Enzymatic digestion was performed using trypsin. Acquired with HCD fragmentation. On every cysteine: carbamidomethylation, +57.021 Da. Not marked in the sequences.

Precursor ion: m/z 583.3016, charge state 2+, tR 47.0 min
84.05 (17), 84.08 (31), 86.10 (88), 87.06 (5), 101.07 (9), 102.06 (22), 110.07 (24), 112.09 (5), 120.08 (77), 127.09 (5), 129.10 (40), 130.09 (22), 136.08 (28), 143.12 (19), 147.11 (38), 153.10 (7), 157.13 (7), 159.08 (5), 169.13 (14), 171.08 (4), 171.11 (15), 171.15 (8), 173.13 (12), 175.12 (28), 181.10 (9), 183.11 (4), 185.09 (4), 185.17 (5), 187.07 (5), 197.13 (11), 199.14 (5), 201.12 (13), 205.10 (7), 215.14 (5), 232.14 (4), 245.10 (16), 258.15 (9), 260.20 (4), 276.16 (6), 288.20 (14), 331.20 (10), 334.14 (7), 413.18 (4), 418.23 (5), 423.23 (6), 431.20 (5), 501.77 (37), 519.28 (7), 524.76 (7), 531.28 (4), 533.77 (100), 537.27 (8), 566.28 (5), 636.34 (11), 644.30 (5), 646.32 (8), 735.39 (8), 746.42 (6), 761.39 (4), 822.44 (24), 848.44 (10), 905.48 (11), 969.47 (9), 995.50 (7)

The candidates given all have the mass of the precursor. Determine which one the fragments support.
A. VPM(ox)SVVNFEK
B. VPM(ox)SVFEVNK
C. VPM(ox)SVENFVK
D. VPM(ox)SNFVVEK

A (VPM(ox)SVVNFEK).

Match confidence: 99%
Fragment matches:
  533.77 y9(2+)
  120.08 Imm-F
  129.10 y1-H2O
  147.11 y1
  501.77 y9-CH4SO(2+)
  84.08 Imm-K-NH3
  822.44 y7
  102.06 Imm-E
  130.09 y1-NH3
  84.05 Imm-E-H2O
  169.13 a2
  905.48 y8-CH4SO
  636.34 y5
  197.13 b2
  969.47 y8
  258.15 y2-H2O
  537.27 y4
  334.14 internal-M(ox)SV
  524.76 y9-H2O(2+)
  423.23 y3
  276.16 y2
  431.20 b4
  87.06 Imm-N
  413.18 b4-H2O